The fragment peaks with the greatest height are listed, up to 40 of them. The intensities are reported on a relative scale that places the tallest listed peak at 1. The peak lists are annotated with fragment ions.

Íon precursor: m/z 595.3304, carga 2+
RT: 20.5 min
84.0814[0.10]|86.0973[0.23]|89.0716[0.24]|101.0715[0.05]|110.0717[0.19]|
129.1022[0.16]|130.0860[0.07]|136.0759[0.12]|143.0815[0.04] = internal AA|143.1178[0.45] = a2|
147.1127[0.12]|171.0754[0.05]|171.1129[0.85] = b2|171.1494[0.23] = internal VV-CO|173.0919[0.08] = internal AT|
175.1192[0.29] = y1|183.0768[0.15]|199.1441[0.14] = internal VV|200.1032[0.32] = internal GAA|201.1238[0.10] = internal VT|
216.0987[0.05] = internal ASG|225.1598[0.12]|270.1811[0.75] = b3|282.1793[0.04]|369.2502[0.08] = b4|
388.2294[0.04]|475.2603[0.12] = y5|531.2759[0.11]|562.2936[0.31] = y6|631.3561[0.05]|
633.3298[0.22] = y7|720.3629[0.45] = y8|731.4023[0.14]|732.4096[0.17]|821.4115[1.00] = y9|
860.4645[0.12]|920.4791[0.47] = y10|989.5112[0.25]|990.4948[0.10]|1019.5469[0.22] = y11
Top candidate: AVVVTSASGAATR (confident)
Precursor mass error: -0.0 ppm
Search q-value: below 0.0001
Protein match: Conserved domain protein (MXAN_4156, Q1D4U2)
Protein positions: 447-459
Protein's organism: Myxococcus xanthus
Precursor neutral mass: 1188.646 Da
Residues whose order the peaks leave open: A1-V2, G9-T12

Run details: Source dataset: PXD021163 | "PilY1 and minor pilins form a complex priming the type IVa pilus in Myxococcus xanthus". Sample origin: Myxococcus xanthus DK 1622. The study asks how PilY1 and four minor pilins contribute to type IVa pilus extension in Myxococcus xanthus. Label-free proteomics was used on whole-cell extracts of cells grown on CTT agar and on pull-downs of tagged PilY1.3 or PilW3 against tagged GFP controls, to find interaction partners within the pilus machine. Conditions of this sample: strain: DK1622 derivative. Enzyme: trypsin. Instrument | Q Exactive.